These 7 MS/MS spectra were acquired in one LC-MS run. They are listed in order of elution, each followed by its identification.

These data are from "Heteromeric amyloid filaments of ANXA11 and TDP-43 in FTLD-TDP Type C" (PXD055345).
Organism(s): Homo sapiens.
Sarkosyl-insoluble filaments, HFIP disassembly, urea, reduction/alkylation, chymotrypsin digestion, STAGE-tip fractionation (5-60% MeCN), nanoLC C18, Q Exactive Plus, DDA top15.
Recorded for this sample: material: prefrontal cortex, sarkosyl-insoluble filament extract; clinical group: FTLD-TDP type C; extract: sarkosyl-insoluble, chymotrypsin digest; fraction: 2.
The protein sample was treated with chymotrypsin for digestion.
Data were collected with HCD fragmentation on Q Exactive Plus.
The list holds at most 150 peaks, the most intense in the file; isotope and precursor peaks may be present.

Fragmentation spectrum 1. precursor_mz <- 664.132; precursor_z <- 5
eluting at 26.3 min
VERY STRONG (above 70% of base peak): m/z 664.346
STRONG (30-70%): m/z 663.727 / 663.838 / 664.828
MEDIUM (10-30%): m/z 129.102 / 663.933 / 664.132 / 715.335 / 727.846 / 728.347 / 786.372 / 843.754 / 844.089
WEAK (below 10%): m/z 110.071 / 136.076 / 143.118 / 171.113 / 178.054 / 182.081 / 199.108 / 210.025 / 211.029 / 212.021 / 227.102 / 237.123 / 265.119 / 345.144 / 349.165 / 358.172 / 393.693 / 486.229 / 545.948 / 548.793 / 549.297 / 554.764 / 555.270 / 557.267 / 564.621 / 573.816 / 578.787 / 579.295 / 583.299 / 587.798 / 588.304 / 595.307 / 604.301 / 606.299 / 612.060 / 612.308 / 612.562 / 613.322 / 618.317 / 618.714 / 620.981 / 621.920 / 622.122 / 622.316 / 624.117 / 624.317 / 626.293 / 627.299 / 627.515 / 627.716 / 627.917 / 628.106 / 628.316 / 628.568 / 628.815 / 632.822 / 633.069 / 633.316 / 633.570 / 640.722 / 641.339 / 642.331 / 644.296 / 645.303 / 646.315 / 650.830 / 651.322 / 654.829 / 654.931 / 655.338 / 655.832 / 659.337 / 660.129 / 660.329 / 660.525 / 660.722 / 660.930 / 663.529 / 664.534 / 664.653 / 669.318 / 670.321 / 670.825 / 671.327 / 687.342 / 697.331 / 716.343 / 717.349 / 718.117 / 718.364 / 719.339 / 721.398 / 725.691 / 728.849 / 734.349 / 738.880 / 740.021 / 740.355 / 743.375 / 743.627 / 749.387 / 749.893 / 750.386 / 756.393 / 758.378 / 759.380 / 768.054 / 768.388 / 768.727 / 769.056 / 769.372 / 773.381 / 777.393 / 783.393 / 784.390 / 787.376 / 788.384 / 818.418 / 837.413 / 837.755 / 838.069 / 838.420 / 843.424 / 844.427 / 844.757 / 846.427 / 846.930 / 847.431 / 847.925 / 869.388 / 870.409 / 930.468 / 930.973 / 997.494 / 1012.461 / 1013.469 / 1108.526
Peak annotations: y1 at 182.08; y2 at 345.14; y9²⁺ at 548.79; y13²⁺ at 749.39; y15²⁺ at 846.43; y15³⁺ at 564.62; y17²⁺ at 930.47; y21³⁺ at 768.05; y23³⁺ at 843.42; b4 at 486.23; b5 at 557.27; b6 at 644.30; b7 at 715.34; b7²⁺ at 358.17; b8 at 786.37; b8²⁺ at 393.69; b10 at 1012.46; b12²⁺ at 606.30; b13²⁺ at 670.83; b14²⁺ at 727.85; b22³⁺ at 740.02; b6-H2O at 626.29; b7-H2O at 697.33; b7-H2O²⁺ at 349.17; b14-NH3²⁺ at 719.34; a7 at 687.34; a8 at 758.38; precursor-NH3⁵⁺ at 660.13; precursor⁵⁺ at 663.53; internal PEKAEN at 669.32; H immonium at 110.07; Y immonium at 136.08; y9²⁺ isotope at 549.30; b6-H2O isotope at 627.30; b6 isotope at 645.30; precursor-NH3⁵⁺ isotope at 660.33; precursor-NH3⁵⁺ 2nd isotope at 660.53; precursor-NH3⁵⁺ 3rd isotope at 660.72; precursor⁵⁺ isotope at 663.73; precursor⁵⁺ 2nd isotope at 663.93; precursor⁵⁺ 3rd isotope at 664.13; internal PEKAEN isotope at 670.32; b13²⁺ isotope at 671.33; b7 isotope at 716.34; b7 2nd isotope at 717.35; b14²⁺ isotope at 728.35; b14²⁺ 2nd isotope at 728.85; b22³⁺ isotope at 740.36; y13²⁺ isotope at 749.89; a8 isotope at 759.38; y21³⁺ isotope at 768.39; y21³⁺ 2nd isotope at 768.73; y21³⁺ 3rd isotope at 769.06; b8 isotope at 787.38; b8 2nd isotope at 788.38; y23³⁺ isotope at 843.75; y23³⁺ 2nd isotope at 844.09; y23³⁺ 3rd isotope at 844.43; y15²⁺ isotope at 846.93; y15²⁺ 2nd isotope at 847.43; y17²⁺ isotope at 930.97; b10 isotope at 1013.47
Shortlist:
1. DRDVASAAPEKAENPAGHGSKEVKGKTHTYY at M+3, 99%
Modified residues: none
Molecular formula: C142H221N43O49
Explained intensity: 44%

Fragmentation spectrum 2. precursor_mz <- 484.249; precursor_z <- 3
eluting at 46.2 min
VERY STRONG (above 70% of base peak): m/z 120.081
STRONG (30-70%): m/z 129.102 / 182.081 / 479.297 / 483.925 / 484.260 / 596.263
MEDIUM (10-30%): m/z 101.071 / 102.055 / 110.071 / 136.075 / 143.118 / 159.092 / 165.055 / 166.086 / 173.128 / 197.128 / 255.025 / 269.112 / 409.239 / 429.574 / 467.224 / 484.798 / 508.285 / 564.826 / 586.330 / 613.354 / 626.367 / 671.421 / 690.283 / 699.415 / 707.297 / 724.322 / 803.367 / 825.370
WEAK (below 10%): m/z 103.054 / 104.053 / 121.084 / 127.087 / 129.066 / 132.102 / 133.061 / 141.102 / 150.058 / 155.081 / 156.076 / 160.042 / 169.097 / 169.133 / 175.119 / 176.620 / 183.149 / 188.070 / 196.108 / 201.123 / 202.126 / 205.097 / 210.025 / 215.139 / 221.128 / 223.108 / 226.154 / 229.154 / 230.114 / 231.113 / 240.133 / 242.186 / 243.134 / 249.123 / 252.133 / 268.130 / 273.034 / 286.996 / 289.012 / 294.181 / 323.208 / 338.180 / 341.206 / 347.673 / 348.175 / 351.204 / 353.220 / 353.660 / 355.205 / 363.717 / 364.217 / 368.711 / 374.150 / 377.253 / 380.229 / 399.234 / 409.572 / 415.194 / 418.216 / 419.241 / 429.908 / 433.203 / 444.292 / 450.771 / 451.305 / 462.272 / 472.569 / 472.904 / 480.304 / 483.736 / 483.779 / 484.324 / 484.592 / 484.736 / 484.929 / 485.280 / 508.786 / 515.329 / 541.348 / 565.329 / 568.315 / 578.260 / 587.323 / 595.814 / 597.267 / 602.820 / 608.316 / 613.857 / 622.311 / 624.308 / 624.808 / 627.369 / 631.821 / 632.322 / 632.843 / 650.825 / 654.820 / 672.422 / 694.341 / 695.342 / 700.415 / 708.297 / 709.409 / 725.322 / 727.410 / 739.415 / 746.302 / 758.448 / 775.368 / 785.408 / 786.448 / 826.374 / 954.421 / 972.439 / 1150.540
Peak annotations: y1 at 182.08; y2 at 338.18; y3 at 467.22; y4 at 596.26; y5 at 724.32; y6 at 825.37; y7 at 972.44; b4 at 380.23; b5 at 479.30; b6 at 626.37; b7 at 727.41; y4-H2O at 578.26; y5-NH3 at 707.30; y5-H2O²⁺ at 353.66; y7-H2O at 954.42; y9-H2O at 1150.54; y10-H2O²⁺ at 624.31; b2-NH3 at 169.10; b5-NH3 at 462.27; b7-H2O at 709.41; b7-H2O²⁺ at 355.21; b8-H2O²⁺ at 419.24; a5 at 451.31; a7 at 699.42; internal GPP at 252.13; internal PPV at 294.18; internal GPPV at 351.20; internal EER at 415.19; Q immonium at 101.07; E immonium at 102.06; F immonium at 120.08; Y immonium at 136.08; F immonium isotope at 121.08; b5 isotope at 480.30; y4 isotope at 597.27; y10-H2O²⁺ isotope at 624.81; b6 isotope at 627.37; a7 isotope at 700.42; y5-NH3 isotope at 708.30; y5 isotope at 725.32; y6 isotope at 826.37
Shortlist:
1. KGPPVFTQEERY, 99%
Modified residues: none
Molecular formula: C66H99N17O20
Explained intensity: 39%
Cleavage: one end was not made by the enzyme

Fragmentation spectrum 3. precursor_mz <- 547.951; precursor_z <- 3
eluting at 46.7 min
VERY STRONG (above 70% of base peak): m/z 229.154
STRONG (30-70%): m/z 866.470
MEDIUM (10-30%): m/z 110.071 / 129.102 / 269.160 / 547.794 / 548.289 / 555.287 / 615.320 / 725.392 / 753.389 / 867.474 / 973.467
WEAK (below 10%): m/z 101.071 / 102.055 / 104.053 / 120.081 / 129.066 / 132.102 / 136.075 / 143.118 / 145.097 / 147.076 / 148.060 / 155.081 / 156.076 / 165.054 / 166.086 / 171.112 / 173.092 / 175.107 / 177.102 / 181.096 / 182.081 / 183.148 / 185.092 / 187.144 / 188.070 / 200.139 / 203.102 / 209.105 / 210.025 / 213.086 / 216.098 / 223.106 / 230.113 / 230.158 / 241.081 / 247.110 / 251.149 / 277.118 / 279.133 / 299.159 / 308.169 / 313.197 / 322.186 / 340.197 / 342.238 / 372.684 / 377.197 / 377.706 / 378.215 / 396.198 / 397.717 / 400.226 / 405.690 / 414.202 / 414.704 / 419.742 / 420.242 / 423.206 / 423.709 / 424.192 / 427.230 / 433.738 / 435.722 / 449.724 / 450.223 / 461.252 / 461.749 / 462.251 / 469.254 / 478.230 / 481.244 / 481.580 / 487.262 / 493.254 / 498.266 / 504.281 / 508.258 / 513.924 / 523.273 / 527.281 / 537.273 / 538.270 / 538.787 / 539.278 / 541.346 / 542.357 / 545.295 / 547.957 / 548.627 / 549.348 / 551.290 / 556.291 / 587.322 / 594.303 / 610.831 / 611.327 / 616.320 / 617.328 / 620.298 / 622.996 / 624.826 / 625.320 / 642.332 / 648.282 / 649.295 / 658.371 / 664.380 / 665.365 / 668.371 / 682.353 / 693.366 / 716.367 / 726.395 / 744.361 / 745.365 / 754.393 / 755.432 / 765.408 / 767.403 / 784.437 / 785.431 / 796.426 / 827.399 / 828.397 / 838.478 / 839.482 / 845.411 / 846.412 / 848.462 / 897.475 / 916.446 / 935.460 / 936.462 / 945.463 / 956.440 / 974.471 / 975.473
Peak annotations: y1 at 132.10; y2 at 269.16; y3 at 340.20; y4 at 427.23; y5 at 498.27; y6 at 555.29; y7 at 668.37; y8 at 725.39; y9 at 796.43; y10 at 897.48; b3 at 313.20; b4 at 400.23; b5 at 487.26; b6 at 615.32; b7 at 744.36; b7²⁺ at 372.68; b8 at 845.41; b8²⁺ at 423.21; b9 at 916.45; b10 at 973.47; y2-H2O at 251.15; y3-H2O at 322.19; y6-H2O at 537.27; b5-H2O at 469.25; b6-H2O²⁺ at 299.16; b8-H2O at 827.40; b8-H2O²⁺ at 414.20; b9-H2O²⁺ at 449.72; b10-NH3 at 956.44; b10-H2O²⁺ at 478.23; a6 at 587.32; a7 at 716.37; internal GAS at 216.10; internal TAG at 230.11; Q immonium at 101.07; E immonium at 102.06; H immonium at 110.07; b8-H2O²⁺ isotope at 414.70; b8²⁺ isotope at 423.71; b9-H2O²⁺ isotope at 450.22; y6 isotope at 556.29; b6 isotope at 616.32; b6 2nd isotope at 617.33; y8 isotope at 726.40; b7 isotope at 745.37; b8-H2O isotope at 828.40; b8 isotope at 846.41; b10 isotope at 974.47; b10 2nd isotope at 975.47
Shortlist:
1. RGVSSQETAGIGASAHL at M+1, 99%
Modified residues: none
Molecular formula: C67H113N23O25
Explained intensity: 34%

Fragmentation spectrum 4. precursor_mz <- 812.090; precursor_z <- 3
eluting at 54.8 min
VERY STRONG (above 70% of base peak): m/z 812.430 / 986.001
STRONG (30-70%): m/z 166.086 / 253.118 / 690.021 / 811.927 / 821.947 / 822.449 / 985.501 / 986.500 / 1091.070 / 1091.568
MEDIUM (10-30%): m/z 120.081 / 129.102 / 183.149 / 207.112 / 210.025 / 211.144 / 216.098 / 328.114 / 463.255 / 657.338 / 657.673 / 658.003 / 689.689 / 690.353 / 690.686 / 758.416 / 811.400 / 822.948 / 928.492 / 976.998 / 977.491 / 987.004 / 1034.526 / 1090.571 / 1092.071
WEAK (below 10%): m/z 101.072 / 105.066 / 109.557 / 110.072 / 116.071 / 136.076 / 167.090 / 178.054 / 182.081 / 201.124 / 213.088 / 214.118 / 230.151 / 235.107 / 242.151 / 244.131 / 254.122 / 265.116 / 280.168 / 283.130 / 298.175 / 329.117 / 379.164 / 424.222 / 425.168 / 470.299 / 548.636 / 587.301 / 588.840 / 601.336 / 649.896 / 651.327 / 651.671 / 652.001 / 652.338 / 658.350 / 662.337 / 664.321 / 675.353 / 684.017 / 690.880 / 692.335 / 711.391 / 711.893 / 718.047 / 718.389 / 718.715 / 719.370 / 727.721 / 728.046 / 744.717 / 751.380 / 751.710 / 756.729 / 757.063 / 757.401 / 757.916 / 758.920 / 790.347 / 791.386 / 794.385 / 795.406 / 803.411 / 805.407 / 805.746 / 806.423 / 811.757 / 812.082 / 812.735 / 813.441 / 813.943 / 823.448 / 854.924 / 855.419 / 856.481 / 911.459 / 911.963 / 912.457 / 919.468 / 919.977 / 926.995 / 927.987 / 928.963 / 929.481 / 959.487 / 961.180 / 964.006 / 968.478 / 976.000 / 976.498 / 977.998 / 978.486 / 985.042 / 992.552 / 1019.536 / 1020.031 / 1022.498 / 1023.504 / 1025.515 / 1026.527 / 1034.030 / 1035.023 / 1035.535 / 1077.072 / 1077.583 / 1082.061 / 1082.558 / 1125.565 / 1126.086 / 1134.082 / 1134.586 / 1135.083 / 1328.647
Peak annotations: y1 at 166.09; y2 at 253.12; y4 at 463.26; b2 at 216.10; b5 at 601.34; b13²⁺ at 757.92; b14²⁺ at 821.95; b16²⁺ at 927.99; b17²⁺ at 985.50; b18²⁺ at 1034.03; b19²⁺ at 1090.57; b20²⁺ at 1134.08; y2-H2O at 235.11; b16-NH3²⁺ at 919.47; b17-H2O²⁺ at 976.50; b18-NH3²⁺ at 1025.52; b19-NH3²⁺ at 1082.06; b20-NH3²⁺ at 1125.57; precursor-H2O³⁺ at 805.41; internal PIS-H2O at 280.17; internal PIS at 298.18; internal PDD at 328.11; internal PDDP at 425.17; Q immonium at 101.07; F immonium at 120.08; y1 isotope at 167.09; y2 isotope at 254.12; internal PDD isotope at 329.12; b13²⁺ isotope at 758.42; b13²⁺ 2nd isotope at 758.92; precursor-H2O³⁺ isotope at 805.75; b14²⁺ isotope at 822.45; b14²⁺ 2nd isotope at 822.95; b14²⁺ 3rd isotope at 823.45; b16-NH3²⁺ isotope at 919.98; b16²⁺ isotope at 928.49; b17-H2O²⁺ isotope at 977.00; b17-H2O²⁺ 2nd isotope at 977.49; b17-H2O²⁺ 3rd isotope at 978.00; b17²⁺ isotope at 986.00; b17²⁺ 2nd isotope at 986.50; b17²⁺ 3rd isotope at 987.00; b18²⁺ isotope at 1034.53; b18²⁺ 2nd isotope at 1035.02; b19-NH3²⁺ isotope at 1082.56; b19²⁺ isotope at 1091.07; b19²⁺ 2nd isotope at 1091.57; b19²⁺ 3rd isotope at 1092.07; b20²⁺ isotope at 1134.59; b20²⁺ 2nd isotope at 1135.08
Shortlist:
1. SQKKESEKRNVTVQPDDPISF at M+2, 90%
Modified residues: none
Molecular formula: C104H170N30O37
Explained intensity: 51%

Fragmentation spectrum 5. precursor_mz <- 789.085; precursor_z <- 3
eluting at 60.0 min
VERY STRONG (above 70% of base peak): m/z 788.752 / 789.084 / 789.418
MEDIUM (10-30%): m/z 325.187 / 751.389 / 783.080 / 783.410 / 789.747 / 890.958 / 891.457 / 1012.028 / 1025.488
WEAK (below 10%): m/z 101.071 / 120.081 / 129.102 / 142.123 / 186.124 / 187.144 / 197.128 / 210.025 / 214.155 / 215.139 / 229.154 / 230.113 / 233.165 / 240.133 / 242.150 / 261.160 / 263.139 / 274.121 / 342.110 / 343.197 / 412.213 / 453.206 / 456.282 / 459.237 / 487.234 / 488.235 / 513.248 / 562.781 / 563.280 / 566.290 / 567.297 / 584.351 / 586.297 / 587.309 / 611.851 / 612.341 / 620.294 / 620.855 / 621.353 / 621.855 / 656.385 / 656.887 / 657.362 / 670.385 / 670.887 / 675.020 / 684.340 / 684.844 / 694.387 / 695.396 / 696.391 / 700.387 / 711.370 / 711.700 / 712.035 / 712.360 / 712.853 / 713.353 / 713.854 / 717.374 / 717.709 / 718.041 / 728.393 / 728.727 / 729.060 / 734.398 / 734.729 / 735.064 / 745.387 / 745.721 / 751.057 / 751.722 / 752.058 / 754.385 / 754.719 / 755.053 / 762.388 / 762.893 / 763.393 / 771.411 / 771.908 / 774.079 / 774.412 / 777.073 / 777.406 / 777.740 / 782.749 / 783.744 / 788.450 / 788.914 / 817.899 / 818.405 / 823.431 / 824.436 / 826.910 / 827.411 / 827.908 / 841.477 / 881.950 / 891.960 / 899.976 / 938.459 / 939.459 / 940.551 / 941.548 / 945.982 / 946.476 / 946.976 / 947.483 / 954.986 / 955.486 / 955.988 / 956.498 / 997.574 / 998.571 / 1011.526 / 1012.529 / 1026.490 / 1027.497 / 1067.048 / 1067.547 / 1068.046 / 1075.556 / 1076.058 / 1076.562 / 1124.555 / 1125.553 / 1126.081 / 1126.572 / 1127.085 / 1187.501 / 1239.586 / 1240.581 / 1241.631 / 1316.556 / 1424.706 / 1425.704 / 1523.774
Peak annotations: y3 at 453.21; y4 at 566.29; y5 at 694.39; y6 at 823.43; y6²⁺ at 412.21; y7 at 938.46; y8 at 1025.49; y8²⁺ at 513.25; y9 at 1124.56; y9²⁺ at 562.78; y10 at 1239.59; y10²⁺ at 620.29; y11²⁺ at 684.34; y12 at 1424.71; y12²⁺ at 712.85; y13 at 1523.77; y13²⁺ at 762.39; y14²⁺ at 826.91; y15²⁺ at 890.96; y16²⁺ at 954.99; y17²⁺ at 1011.53; y18²⁺ at 1075.56; y18³⁺ at 717.37; y19²⁺ at 1126.08; y19³⁺ at 751.06; b2 at 215.14; b3 at 343.20; b4 at 456.28; b7 at 841.48; b8 at 940.55; b9 at 997.57; b11²⁺ at 620.86; b12²⁺ at 670.39; b14²⁺ at 771.41; b16²⁺ at 899.98; y14-H2O²⁺ at 817.90; y14-NH3²⁺ at 818.41; y15-H2O²⁺ at 881.95; y16-H2O²⁺ at 945.98; y16-NH3²⁺ at 946.48; y18-NH3²⁺ at 1067.05; b2-H2O at 197.13; b3-H2O at 325.19; b11-H2O²⁺ at 611.85; b11-NH3²⁺ at 612.34; b15-NH3²⁺ at 827.41; a2 at 187.14; precursor-H2O³⁺ at 782.75; precursor-NH3³⁺ at 783.08; precursor³⁺ at 788.75; internal GK at 186.12; internal QL-CO at 214.16; internal TQ at 230.11; internal QL at 242.15; Q immonium at 101.07; y9²⁺ isotope at 563.28; y4 isotope at 567.30; b11²⁺ isotope at 621.35; b11²⁺ 2nd isotope at 621.86; b12²⁺ isotope at 670.89; y11²⁺ isotope at 684.84; y5 isotope at 695.40; y12²⁺ isotope at 713.35; y12²⁺ 2nd isotope at 713.85; y18³⁺ isotope at 717.71; y18³⁺ 2nd isotope at 718.04; y19³⁺ isotope at 751.39; y19³⁺ 2nd isotope at 751.72; y19³⁺ 3rd isotope at 752.06; y13²⁺ isotope at 762.89; y13²⁺ 2nd isotope at 763.39; b14²⁺ isotope at 771.91; precursor-NH3³⁺ isotope at 783.41; precursor-NH3³⁺ 2nd isotope at 783.74; precursor³⁺ isotope at 789.08; precursor³⁺ 2nd isotope at 789.42; precursor³⁺ 3rd isotope at 789.75; y6 isotope at 824.44; b15-NH3²⁺ isotope at 827.91; y15²⁺ isotope at 891.46; y15²⁺ 2nd isotope at 891.96; y7 isotope at 939.46; b8 isotope at 941.55; y16-NH3²⁺ isotope at 946.98; y16-NH3²⁺ 2nd isotope at 947.48; y16²⁺ isotope at 955.49; y16²⁺ 2nd isotope at 955.99; y16²⁺ 3rd isotope at 956.50; b9 isotope at 998.57; y17²⁺ isotope at 1012.03; y17²⁺ 2nd isotope at 1012.53; y8 isotope at 1026.49; y8 2nd isotope at 1027.50; y18-NH3²⁺ isotope at 1067.55; y18-NH3²⁺ 2nd isotope at 1068.05; y18²⁺ isotope at 1076.06; y18²⁺ 2nd isotope at 1076.56; y9 isotope at 1125.55; y10 isotope at 1240.58; y12 isotope at 1425.70
Shortlist:
1. LTQLQKEVGKDVSDEKLRDY at M+1, 99%
Modified residues: none
Molecular formula: C102H170N28O36
Explained intensity: 84%

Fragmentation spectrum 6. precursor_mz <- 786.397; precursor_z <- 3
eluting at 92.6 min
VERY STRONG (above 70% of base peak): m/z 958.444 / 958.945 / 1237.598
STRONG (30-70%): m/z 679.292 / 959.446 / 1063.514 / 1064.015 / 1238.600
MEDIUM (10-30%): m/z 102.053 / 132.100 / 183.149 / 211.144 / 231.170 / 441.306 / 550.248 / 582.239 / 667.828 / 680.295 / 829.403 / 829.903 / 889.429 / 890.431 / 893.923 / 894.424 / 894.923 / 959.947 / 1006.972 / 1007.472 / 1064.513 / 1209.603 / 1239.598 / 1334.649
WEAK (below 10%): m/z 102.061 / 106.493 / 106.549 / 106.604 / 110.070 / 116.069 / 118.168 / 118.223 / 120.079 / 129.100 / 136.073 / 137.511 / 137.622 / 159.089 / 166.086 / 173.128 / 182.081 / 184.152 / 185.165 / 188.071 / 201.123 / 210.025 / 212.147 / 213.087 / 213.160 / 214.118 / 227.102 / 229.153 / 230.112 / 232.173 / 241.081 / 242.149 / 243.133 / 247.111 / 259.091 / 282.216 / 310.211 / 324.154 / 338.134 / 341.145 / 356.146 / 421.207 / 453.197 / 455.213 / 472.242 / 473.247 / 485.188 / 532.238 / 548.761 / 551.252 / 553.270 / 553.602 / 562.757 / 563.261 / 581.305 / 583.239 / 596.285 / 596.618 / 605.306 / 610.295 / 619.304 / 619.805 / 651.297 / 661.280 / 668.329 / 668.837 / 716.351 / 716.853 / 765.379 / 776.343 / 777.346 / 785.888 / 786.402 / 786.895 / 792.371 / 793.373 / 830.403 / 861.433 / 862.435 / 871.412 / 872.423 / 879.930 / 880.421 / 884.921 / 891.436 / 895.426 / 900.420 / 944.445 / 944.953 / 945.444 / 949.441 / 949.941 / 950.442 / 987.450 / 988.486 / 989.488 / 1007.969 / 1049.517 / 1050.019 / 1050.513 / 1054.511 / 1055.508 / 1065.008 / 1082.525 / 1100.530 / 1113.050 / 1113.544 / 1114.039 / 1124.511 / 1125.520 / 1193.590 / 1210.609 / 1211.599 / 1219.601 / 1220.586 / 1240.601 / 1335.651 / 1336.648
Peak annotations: y1 at 132.10; y2 at 231.17; y4 at 441.31; b2 at 214.12; b7 at 872.42; b8 at 987.45; b9 at 1124.51; b9²⁺ at 562.76; b10 at 1237.60; b10²⁺ at 619.30; b11 at 1334.65; b11²⁺ at 667.83; b12²⁺ at 716.35; b14²⁺ at 829.40; b15²⁺ at 893.92; b16²⁺ at 958.44; b17²⁺ at 1006.97; b18²⁺ at 1063.51; b19²⁺ at 1113.05; y2-H2O at 213.16; b10-H2O²⁺ at 610.30; b15-H2O²⁺ at 884.92; b16-H2O²⁺ at 949.44; b18-H2O²⁺ at 1054.51; a10 at 1209.60; internal LP-CO at 183.15; internal LP at 211.14; internal PE at 227.10; internal EE-H2O at 241.08; internal EE at 259.09; internal PLV at 310.21; internal PPE at 324.15; internal PEE-H2O at 338.13; internal PEE at 356.15; internal PPPE at 421.21; internal PPEE at 453.20; internal PEEE at 485.19; internal PPPEE at 550.25; internal PPEEE at 582.24; internal PPPEEE at 679.29; E immonium at 102.05; H immonium at 110.07; internal LP-CO isotope at 184.15; internal LP isotope at 212.15; y2 isotope at 232.17; internal PPPEE isotope at 551.25; b9²⁺ isotope at 563.26; internal PPEEE isotope at 583.24; b10²⁺ isotope at 619.81; b11²⁺ isotope at 668.33; internal PPPEEE isotope at 680.30; b12²⁺ isotope at 716.85; b14²⁺ isotope at 829.90; b14²⁺ 2nd isotope at 830.40; b15²⁺ isotope at 894.42; b15²⁺ 2nd isotope at 894.92; b15²⁺ 3rd isotope at 895.43; b16-H2O²⁺ isotope at 949.94; b16-H2O²⁺ 2nd isotope at 950.44; b16²⁺ isotope at 958.95; b16²⁺ 2nd isotope at 959.45; b16²⁺ 3rd isotope at 959.95; b17²⁺ isotope at 1007.47; b17²⁺ 2nd isotope at 1007.97; b18²⁺ isotope at 1064.02; b18²⁺ 2nd isotope at 1064.51; b18²⁺ 3rd isotope at 1065.01; b19²⁺ isotope at 1113.54; b19²⁺ 2nd isotope at 1114.04; b9 isotope at 1125.52; a10 isotope at 1210.61; b10 isotope at 1238.60; b10 2nd isotope at 1239.60; b10 3rd isotope at 1240.60; b11 isotope at 1335.65; b11 2nd isotope at 1336.65
Shortlist:
1. VNEEMIRDHLPPPEEEPLVL at M+1, 99%
Modified residues: none
Molecular formula: C104H166N26O34S
Explained intensity: 77%

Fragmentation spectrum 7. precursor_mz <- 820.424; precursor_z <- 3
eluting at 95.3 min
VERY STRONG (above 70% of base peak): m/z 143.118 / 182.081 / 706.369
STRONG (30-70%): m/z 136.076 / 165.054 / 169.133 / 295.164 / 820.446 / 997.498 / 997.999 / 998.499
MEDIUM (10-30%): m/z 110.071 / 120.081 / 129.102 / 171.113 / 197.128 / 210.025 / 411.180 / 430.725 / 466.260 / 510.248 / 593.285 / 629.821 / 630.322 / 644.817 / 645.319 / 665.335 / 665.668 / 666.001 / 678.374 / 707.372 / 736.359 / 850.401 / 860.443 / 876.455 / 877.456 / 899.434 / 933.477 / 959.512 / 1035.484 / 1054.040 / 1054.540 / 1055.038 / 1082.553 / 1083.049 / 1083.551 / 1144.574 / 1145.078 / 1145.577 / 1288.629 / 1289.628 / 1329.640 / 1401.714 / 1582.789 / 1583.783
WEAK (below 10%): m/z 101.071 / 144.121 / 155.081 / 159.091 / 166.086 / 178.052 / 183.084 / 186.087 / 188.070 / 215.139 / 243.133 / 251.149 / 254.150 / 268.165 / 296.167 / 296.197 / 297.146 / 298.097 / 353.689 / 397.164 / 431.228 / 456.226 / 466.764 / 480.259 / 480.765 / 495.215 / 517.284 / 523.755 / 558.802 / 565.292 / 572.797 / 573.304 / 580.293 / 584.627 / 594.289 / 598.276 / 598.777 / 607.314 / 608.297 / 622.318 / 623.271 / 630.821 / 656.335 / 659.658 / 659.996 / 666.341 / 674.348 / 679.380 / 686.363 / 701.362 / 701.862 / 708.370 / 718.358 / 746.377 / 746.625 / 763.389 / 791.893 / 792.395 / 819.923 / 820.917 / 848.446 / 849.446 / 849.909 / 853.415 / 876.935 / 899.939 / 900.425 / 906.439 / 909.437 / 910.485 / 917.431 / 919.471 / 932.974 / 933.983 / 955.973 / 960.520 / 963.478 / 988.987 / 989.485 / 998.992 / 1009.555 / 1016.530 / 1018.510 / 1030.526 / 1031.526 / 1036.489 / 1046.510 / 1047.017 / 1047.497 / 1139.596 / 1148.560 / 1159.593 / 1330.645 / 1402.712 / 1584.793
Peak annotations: y1 at 182.08; y2 at 295.16; y5 at 674.35; y7 at 917.43; y8 at 1030.53; y9 at 1144.57; y11 at 1329.64; y11²⁺ at 665.34; y14 at 1582.79; y14²⁺ at 791.89; y15²⁺ at 848.45; y18²⁺ at 1046.51; b2 at 171.11; b3 at 268.17; b7 at 763.39; b20²⁺ at 1082.55; y5-H2O at 656.34; y7-H2O at 899.43; y7-NH3 at 900.43; b14-NH3²⁺ at 706.37; a2 at 143.12; internal PGV at 254.15; internal PVV at 296.20; internal VC(cam)H at 397.16; internal C(cam)HL at 411.18; internal PVVC(cam) at 456.23; internal VC(cam)HL at 510.25; internal PVVC(cam)H at 593.29; Q immonium at 101.07; H immonium at 110.07; Y immonium at 136.08; a2 isotope at 144.12; y1 isotope at 183.08; y2 isotope at 296.17; internal PVVC(cam)H isotope at 594.29; y14²⁺ isotope at 792.40; y8 isotope at 1031.53; y18²⁺ isotope at 1047.02; b20²⁺ isotope at 1083.05; b20²⁺ 2nd isotope at 1083.55; y9 isotope at 1145.58; y11 isotope at 1330.65; y14 isotope at 1583.78; y14 2nd isotope at 1584.79
Shortlist:
1. GIPVVC(cam)HLPGVGQNLQDHLEIY at M+1, 99%
Modified residues: carbamidomethylation on C6
Molecular formula: C110H172N30O32S
Explained intensity: 39%